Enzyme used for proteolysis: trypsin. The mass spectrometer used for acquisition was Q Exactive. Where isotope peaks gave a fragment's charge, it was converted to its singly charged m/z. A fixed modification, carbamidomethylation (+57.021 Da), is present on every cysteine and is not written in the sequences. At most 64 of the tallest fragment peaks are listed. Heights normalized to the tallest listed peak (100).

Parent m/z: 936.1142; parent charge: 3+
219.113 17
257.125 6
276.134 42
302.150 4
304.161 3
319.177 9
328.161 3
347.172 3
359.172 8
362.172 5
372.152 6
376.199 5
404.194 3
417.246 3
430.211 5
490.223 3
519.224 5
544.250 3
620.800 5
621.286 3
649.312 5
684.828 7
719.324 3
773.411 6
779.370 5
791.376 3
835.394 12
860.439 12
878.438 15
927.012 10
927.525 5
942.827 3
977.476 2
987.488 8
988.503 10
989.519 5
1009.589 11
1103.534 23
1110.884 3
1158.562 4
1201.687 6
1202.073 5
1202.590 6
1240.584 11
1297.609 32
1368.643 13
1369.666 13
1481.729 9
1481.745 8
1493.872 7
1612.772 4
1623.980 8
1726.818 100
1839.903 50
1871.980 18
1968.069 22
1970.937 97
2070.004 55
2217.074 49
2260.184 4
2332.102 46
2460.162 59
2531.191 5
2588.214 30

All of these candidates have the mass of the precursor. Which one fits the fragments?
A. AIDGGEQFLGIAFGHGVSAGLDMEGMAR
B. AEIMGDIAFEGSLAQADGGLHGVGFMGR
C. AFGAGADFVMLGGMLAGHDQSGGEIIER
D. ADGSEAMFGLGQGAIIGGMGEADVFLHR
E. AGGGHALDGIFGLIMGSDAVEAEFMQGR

C

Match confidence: 99%
Labelled peaks:
219.113 b_2
257.125 GAGA internal
276.134 b_3
304.161 y_2
319.177 a_4
347.172 b_4
359.172 MLGG internal
362.172 DFV internal
376.199 a_5
404.194 b_5
417.246 y_3
620.800 y_11++
649.312 y_12++
684.828 y_13++
773.411 y_7
835.394 y_16++
860.439 y_8
988.503 y_9
1103.534 y_10
1202.073 y_23++
1240.584 y_11
1297.609 y_12
1368.643 y_13
1481.729 y_14
1612.772 y_15
1726.818 y_17
1839.903 y_18
1970.937 y_19
2070.004 y_20
2217.074 y_21
2332.102 y_22
2460.162 y_24
2531.191 y_25
2588.214 y_26